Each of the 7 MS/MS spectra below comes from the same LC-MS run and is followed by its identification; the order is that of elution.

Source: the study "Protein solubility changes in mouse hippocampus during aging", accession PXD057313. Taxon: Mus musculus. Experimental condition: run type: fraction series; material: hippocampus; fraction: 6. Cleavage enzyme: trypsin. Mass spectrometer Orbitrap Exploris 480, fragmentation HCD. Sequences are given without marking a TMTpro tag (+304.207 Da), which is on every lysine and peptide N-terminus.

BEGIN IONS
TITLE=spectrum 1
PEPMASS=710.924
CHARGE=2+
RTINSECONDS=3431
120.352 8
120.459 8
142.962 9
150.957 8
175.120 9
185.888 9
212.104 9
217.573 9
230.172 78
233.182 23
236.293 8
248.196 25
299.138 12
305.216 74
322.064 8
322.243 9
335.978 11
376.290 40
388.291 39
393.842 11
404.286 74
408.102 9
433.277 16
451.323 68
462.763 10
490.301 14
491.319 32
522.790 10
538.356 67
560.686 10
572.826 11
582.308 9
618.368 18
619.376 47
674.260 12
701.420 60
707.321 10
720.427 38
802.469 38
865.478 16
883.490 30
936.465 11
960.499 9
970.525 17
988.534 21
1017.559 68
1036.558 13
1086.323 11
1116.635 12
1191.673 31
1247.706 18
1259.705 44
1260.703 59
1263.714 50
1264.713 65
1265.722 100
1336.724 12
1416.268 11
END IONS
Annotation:
b1: 404.286
intact tag: 305.216
y6: 1017.559
y1: 451.323
y2: 538.356
y3: 701.420
b3: 619.376
a1: 376.290
y4: 802.469
b4: 720.427
b2: 491.319
b5: 883.490
b6: 970.525
b5-H2O: 865.478
Top candidate: VSQTYSK (confidence 99%)

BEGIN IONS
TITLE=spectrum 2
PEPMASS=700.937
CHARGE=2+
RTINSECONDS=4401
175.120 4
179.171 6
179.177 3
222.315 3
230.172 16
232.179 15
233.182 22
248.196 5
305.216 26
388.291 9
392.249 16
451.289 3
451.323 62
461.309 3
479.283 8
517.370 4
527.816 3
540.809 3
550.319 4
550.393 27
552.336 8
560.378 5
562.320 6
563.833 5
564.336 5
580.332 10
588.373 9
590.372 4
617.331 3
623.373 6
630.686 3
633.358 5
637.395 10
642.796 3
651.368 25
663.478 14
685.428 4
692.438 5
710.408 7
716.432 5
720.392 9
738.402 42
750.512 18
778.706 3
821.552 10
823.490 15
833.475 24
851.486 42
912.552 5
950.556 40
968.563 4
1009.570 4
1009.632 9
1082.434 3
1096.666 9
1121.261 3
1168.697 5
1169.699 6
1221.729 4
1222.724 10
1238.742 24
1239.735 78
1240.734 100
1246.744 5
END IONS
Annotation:
y1: 451.323
b5: 738.402
b6: 851.486
b7: 950.556
y2: 550.393
intact tag: 305.216
b4: 651.368
b6-H2O: 833.475
y4: 750.512
b1: 392.249
a6: 823.490
y3: 663.478
b3: 580.332
y5: 821.552
y7: 1009.632
b5-H2O: 720.392
a3: 552.336
b2: 479.283
a5: 710.408
a4: 623.373
b3-H2O: 562.320
b4-H2O: 633.358
a2: 451.289
Top candidate: SSTASLVK (confidence 99%)

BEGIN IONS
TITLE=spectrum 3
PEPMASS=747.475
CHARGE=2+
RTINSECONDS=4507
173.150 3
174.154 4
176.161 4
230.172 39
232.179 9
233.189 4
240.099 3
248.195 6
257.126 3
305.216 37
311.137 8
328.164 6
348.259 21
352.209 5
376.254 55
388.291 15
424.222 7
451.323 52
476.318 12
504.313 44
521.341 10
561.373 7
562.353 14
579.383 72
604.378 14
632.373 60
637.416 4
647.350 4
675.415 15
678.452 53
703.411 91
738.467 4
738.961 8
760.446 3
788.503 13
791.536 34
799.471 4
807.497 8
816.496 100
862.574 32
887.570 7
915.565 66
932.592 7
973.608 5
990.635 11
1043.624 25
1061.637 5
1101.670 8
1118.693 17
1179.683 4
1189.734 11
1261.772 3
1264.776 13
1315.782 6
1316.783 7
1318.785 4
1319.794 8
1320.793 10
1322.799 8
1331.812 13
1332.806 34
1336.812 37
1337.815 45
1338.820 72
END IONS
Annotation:
b5: 816.496
b4: 703.411
y2: 579.383
b6: 915.565
b3: 632.373
b1: 376.254
y3: 678.452
y1: 451.323
b2: 504.313
intact tag: 305.216
y4: 791.536
y5: 862.574
b7: 1043.624
a1: 348.259
y7: 1118.693
a4: 675.415
a3: 604.378
y2-NH3: 562.353
a5: 788.503
a2: 476.318
y6: 990.635
prec-NH3 2+: 738.961
y7-NH3: 1101.670
y2-H2O: 561.373
a6: 887.570
internal QQA: 328.164
y6-NH3: 973.608
prec-H2O 2+: 738.467
b5-NH3: 799.471
internal QQ: 257.126
Top candidate: AQQALVQK (confidence 99%)

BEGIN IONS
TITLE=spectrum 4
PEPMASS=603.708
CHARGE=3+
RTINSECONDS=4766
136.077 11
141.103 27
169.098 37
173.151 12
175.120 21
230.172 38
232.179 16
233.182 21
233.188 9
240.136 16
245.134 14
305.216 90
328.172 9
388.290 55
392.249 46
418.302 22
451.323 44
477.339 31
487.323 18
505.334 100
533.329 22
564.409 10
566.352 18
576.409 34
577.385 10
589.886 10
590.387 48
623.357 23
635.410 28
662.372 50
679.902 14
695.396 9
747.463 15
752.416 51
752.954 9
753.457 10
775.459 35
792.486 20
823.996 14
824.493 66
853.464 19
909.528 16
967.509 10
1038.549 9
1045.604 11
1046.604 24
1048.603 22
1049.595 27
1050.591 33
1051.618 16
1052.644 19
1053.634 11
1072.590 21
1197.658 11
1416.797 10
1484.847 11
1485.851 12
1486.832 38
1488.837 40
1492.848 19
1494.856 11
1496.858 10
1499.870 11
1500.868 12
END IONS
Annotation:
intact tag: 305.216
y1: 451.323
b5 2+: 623.357
y6: 1072.590
y5: 909.528
b6 2+: 679.902
imm(Y): 136.077
y2: 564.409
Top candidate: KYSEELK (confidence 90%)

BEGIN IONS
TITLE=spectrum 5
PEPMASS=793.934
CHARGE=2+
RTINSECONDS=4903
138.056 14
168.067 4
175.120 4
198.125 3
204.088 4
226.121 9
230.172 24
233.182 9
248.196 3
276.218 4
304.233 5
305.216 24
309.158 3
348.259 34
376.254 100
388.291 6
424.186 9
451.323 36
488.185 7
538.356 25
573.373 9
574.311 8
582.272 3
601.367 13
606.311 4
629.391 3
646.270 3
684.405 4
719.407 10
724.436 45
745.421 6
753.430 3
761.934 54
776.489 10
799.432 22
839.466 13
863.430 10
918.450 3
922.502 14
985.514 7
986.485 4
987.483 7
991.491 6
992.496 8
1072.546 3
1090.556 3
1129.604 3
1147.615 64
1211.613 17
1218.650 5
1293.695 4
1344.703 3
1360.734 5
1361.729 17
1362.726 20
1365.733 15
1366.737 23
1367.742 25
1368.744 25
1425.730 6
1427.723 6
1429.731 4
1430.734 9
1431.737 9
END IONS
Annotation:
b1: 376.254
y7-CH4SO: 1147.615
prec-CH4SO 2+: 761.934
y3: 724.436
y1: 451.323
a1: 348.259
y2: 538.356
intact tag: 305.216
b5-CH4SO: 799.432
y7: 1211.613
y5-CH4SO: 922.502
y4: 839.466
b3: 601.367
b5: 863.430
a3: 573.373
y7-CH4SO 2+: 574.311
internal PQM[Oxidation]D: 488.185
b6-CH4SO: 985.514
y7 2+: 606.311
b4-CH4SO: 684.405
b7-CH4SO: 1072.546
Top candidate: APQM[Oxidation]DWSK (confidence 99%)

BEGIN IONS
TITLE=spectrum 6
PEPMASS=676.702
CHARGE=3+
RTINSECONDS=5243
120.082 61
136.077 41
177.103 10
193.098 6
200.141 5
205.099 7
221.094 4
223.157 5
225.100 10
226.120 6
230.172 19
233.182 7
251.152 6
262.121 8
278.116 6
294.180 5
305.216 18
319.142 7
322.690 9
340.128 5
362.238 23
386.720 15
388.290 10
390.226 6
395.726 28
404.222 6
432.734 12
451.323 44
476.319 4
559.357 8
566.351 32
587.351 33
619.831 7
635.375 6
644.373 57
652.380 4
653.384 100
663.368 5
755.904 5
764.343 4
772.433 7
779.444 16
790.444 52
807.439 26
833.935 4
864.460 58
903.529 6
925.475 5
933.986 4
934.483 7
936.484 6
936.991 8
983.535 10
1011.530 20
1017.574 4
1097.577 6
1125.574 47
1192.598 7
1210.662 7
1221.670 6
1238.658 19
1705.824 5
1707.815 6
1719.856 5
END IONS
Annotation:
y3: 653.384
imm(F): 120.082
b6: 864.460
b4: 644.373
y4: 790.444
b8: 1125.574
y1: 451.323
imm(Y): 136.077
b3: 587.351
y2: 566.351
y4 2+: 395.726
b5: 807.439
b1: 362.238
b7: 1011.530
b9: 1238.658
intact tag: 305.216
a5: 779.444
y4-H2O 2+: 386.720
internal GF-CO: 177.103
a7: 983.535
internal HS: 225.100
internal FN: 262.121
a3: 559.357
internal GF: 205.099
internal GFN: 319.142
y4-H2O: 772.433
a9: 1210.662
internal PQ: 226.120
internal GYG: 278.116
y5: 903.529
y3-H2O: 635.375
y8: 1221.670
internal LH: 251.152
a8: 1097.577
internal GY-CO: 193.098
internal LH-CO: 223.157
internal HSD: 340.128
y6: 1017.574
y12 2+: 833.935
internal GY: 221.094
Top candidate: GPQGYGFNLHSDK (confidence 99%)

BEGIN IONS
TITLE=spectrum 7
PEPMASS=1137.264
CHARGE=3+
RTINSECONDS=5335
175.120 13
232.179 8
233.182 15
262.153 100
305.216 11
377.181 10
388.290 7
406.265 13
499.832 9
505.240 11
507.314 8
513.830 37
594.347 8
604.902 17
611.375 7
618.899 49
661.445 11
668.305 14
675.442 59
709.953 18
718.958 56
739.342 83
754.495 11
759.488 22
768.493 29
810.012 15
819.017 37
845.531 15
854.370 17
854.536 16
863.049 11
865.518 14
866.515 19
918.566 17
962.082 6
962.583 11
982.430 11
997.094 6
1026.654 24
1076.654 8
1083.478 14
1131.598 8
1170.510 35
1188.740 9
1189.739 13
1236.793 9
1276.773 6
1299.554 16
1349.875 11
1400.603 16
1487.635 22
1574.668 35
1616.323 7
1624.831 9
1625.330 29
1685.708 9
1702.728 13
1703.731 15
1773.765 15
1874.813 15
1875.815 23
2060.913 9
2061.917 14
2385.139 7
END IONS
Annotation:
y2: 262.153
y6: 739.342
b7 2+: 675.442
b8 2+: 718.958
b6 2+: 618.899
b4 2+: 513.830
b10 2+: 819.017
y14: 1574.668
y10: 1170.510
b9 2+: 768.493
b4: 1026.654
y17 isotope: 1875.815
y13: 1487.635
b9-H2O 2+: 759.488
b8-H2O 2+: 709.953
b12 2+: 918.566
y7: 854.370
y11: 1299.554
y12: 1400.603
b11 2+: 854.536
y17: 1874.813
b10-H2O 2+: 810.012
y15 isotope: 1703.731
b11-H2O 2+: 845.531
y16: 1773.765
y19 isotope: 2061.917
y9: 1083.478
y5: 668.305
y1: 175.120
b1: 406.265
y15: 1702.728
y8: 982.430
intact tag: 305.216
b7: 1349.875
b13 2+ isotope: 962.583
y4: 505.240
y3: 377.181
y15-NH3: 1685.708
y19: 2060.913
b6: 1236.793
prec-NH3 3+: 1131.598
b3: 594.347
b2: 507.314
b13 2+: 962.082
Top candidate: TTSKPLISVTAQSSTESTQDAYQDSR (confidence 99%)